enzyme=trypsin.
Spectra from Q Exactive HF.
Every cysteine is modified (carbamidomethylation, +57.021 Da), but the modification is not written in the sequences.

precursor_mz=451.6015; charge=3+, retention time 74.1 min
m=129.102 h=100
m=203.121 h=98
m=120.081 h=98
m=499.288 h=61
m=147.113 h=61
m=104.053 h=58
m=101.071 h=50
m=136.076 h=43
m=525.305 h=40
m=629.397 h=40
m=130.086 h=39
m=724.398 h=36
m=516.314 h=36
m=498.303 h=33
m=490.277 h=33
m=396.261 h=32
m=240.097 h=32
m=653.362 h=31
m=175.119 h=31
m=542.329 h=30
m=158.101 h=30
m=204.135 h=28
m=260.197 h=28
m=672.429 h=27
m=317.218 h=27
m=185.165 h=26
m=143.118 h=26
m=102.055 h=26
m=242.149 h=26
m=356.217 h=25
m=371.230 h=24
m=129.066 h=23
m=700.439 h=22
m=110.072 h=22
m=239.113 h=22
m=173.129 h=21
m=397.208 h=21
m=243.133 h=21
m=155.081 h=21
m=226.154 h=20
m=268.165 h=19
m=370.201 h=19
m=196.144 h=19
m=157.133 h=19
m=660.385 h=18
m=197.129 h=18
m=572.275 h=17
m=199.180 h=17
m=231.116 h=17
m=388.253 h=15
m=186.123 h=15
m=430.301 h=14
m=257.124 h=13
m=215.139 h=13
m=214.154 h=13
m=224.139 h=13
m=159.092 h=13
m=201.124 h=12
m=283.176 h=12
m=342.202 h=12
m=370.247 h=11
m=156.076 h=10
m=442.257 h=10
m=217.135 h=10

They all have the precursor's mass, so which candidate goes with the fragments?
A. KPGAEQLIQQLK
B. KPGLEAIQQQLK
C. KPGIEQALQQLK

It's C: KPGIEQALQQLK. Ion matches (b and y): 8 for A, 8 for B and 12 for C.

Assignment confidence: near certain
Interpreted peaks: 101.071: immonium Q, 102.055: immonium E, 129.102: y1-H2O, 130.086: y1-NH3, 147.113: y1, 226.154: b2, 260.197: y2, 268.165: internal PGI, 283.176: b3, 370.247: y3-H2O, 371.230: y3-NH3, 388.253: y3, 396.261: b4, 397.208: internal PGIE, 498.303: y4-H2O, 499.288: y4-NH3, 516.314: y4, 525.305: b5, 629.397: y5, 653.362: b6, 700.439: y6, 724.398: b7